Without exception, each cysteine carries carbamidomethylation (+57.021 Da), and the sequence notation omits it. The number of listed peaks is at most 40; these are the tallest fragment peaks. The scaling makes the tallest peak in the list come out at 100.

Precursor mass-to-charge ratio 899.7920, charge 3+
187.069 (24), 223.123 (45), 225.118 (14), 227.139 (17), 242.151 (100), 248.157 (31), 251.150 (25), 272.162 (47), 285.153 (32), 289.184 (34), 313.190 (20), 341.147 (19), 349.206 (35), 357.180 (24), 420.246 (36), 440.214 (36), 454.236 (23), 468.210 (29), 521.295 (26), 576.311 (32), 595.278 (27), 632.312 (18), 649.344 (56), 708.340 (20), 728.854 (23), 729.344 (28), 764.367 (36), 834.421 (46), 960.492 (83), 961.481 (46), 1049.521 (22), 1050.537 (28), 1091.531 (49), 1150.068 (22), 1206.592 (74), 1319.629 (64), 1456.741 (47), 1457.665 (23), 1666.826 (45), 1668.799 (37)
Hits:
#1 SALQAEGVQFPIHLDMPVDQTATTK (99%)
Chemical formula: C118H189N31O39S
Calculated mass: 2696.3480 Da
Bond coverage: 13 of 24
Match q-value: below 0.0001
From protein: Oligopeptide-binding protein AliA (aliA, P35592)
Residues: 424-448
Species: Streptococcus pneumoniae
Observed mass: 2696.354 Da
Order not fixed by the main ion series: S1-L3, Q4-E6, G7-F10, P11-I12, L14-D15, P17-V18, T24-K25
Explained peaks: 187.069 EG internal, 248.157 y2, 251.150 IH internal, 272.162 b3, 285.153 GVQ internal, 349.206 y3, 420.246 y4, 440.214 PVDQ internal, 454.236 b5-17, 521.295 y5, 576.311 PIHLD internal, 595.278 y11-17(2+), 632.312 y6-17, 649.344 y6, 728.854 y13(2+), 764.367 y7, 960.492 y9, 1049.521 y19(2+), 1091.531 y10, 1319.629 y12, 1666.826 y15

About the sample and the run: The sample under study is from Streptococcus pneumoniae TIGR4. The study checks for ribosomal protein bL27 and its N-terminal processing in purified 70S ribosomes of Streptococcus pneumoniae. Ribosomes from wild-type TIGR4 are compared with those from a TIGR4 mutant lacking the Prp protease, one run each. Conditions of this sample: strain: TIGR4; material: purified 70S ribosome; genotype: wild type; extract: in-gel trypsin digest, three gel slices. Proteolysis was carried out with trypsin. MS instrument: Q Exactive HF.